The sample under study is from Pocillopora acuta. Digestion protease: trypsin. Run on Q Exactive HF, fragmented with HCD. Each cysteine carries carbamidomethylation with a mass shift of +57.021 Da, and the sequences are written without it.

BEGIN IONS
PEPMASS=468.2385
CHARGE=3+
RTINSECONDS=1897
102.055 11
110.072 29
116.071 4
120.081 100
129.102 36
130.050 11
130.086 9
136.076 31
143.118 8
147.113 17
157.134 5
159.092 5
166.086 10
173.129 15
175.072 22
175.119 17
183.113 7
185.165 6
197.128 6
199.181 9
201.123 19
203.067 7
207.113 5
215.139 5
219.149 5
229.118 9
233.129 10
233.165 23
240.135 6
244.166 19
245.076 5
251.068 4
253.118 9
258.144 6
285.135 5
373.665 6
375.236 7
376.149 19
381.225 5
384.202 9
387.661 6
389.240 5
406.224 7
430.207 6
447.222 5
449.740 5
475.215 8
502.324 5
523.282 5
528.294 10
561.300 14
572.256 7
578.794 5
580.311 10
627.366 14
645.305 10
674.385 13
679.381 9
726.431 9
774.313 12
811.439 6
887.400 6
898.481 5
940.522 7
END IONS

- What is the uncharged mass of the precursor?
  From (m/z − 1.00728) × 3 we get 1401.694 Da.

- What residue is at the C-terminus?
  R (arginine).

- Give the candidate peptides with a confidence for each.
  #1 LDEFSHLADSIR 99%

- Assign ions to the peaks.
  y1+ = 175.119 | y3+ = 375.236 | y5+ = 561.300 | y6+ = 674.385 | y7+ = 811.439 | y7++ = 406.224 | y8+ = 898.481 | y8++ = 449.740 | y9++ = 523.282 | y11++ = 645.305 | b2+ = 229.118 | y10-H2O++ = 578.794 | a2+ = 201.123 | imm(E) = 102.055 | imm(H) = 110.072 | imm(F) = 120.081
Likely interfering peptide: DSPYDVVVFHPK/3 at m/z 468.24, with y1+ = 147.113 | b2+ = 203.067 | y2+ = 244.166 | y3+ = 381.225 | y4+ = 528.294 | y5+ = 627.366 | y6+ = 726.431 | y8+ = 940.522